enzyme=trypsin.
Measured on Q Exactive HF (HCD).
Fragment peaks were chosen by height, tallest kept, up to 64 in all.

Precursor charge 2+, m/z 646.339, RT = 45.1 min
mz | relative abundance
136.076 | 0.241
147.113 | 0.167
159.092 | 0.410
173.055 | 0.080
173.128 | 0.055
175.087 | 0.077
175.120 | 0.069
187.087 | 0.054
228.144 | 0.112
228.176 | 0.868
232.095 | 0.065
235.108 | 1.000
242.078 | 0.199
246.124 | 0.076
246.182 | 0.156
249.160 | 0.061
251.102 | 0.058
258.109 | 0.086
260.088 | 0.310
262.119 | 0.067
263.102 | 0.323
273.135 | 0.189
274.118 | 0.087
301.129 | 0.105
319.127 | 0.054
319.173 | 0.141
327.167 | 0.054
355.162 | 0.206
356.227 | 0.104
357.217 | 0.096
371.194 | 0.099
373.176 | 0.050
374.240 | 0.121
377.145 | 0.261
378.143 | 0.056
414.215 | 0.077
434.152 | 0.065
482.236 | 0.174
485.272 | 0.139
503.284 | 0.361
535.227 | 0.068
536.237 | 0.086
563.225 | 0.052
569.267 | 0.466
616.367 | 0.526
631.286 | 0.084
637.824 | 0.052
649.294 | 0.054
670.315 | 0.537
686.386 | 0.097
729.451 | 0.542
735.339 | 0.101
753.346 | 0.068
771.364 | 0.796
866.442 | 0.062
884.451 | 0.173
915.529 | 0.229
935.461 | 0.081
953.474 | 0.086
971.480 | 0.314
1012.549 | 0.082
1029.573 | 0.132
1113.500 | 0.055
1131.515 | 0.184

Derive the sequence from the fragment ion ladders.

Given a precursor m/z of 646.339 and a charge of 2+, the neutral mass equals 1290.663 Da.

Take water plus a proton (19.018) as the start and read the y series from the C-terminus:
y1 147.113: +128.095 = K
y2 246.182: +99.069 = V
y3 374.240: +128.058 = Q
y4 503.284: +129.044 = E
y5 616.367: +113.083 = L/I
y6 729.451: +113.084 = L/I
y7 915.529: +186.078 = W
y8 1029.573: +114.044 = N
What is left from the last y ion to MH+: 262.10 = a gap, perhaps D + F, or M + M

b ions: N-terminus first, starting mass one proton (1.007):
b2 263.102: +262.095 = a gap, perhaps D + F, or M + M
b3 377.145: +114.043 = N
b4 563.225: +186.080 = W

From these steps alone: [262.095 Da]NWLLEQVK. L is written for L/I.

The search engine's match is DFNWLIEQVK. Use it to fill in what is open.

262.095: DF, 262.095 by calculation
Whole peptide: calculated 1290.661 Da, measured 1290.663.

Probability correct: 0.99
Peak labels:
147.113	y1
159.092	W immonium
235.108	a2
246.182	y2
263.102	b2
356.227	y6-18^2
357.217	y3-17
371.194	int(IEQ)
374.240	y3
377.145	b3
414.215	int(NWL)
485.272	y4-18
503.284	y4
535.227	a4
563.225	b4
616.367	y5
637.824	precursor-17^2
729.451	y6
915.529	y7
1012.549	y8-17
1029.573	y8
Likely co-fragmented peptide: DGSLYSWC(cam)SLTTSYSGR, charge 3, m/z 647.29; its peaks: b2 173.055, y1 175.120, b3 260.088, y3 319.173, y4 482.236, b5 536.237, y5 569.267, y6 670.315, y7 771.364, y8 884.451, y9 971.480, y10 1131.515